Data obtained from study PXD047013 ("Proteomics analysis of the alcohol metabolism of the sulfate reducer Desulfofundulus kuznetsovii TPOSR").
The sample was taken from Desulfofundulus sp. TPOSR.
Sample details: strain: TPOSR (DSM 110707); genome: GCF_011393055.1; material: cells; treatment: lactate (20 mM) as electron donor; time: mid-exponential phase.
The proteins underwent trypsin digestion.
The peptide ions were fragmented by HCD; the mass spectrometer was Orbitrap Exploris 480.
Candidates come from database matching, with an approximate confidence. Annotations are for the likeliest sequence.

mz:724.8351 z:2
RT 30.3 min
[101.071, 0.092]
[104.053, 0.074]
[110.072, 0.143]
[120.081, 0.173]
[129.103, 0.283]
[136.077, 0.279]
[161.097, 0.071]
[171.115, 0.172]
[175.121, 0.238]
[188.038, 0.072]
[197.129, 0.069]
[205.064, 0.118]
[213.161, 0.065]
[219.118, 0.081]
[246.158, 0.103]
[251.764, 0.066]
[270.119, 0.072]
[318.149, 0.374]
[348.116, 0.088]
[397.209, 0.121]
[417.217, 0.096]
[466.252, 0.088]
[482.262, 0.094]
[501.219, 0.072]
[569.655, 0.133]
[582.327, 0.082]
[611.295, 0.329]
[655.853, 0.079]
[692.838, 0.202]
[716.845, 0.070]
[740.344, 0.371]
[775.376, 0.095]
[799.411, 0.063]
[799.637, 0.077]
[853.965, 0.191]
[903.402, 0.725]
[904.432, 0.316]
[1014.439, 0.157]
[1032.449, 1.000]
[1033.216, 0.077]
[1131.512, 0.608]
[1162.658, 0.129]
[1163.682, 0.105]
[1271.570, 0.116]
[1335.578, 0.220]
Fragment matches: 175.121 y1 | 246.158 y2 | 611.295 y5 | 740.344 y6 | 903.402 y7 | 1032.449 y8 | 1131.512 y9 | 1335.578 y11 | 171.115 b2 | 318.149 b3 | 417.217 b4 | 1014.439 y8-H2O | 1271.570 y11-CH4SO | 482.262 b5-CH4SO | 692.838 p-CH4SO++ | 205.064 internal-GM[Oxidation] | 104.053 imm. M | 120.081 imm. F | 136.077 imm. Y
Ranked matches:
1. IGM[Oxidation]VEYESFMAR - 0.99
Modifications: oxidation on M3; Theoretical neutral mass: 1447.6476 Da; Mass error: +5.6 ppm; Share of listed intensity explained: 66%; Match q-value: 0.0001; Measured neutral mass: 1447.656 Da; Stretches of unproven order: S8-M10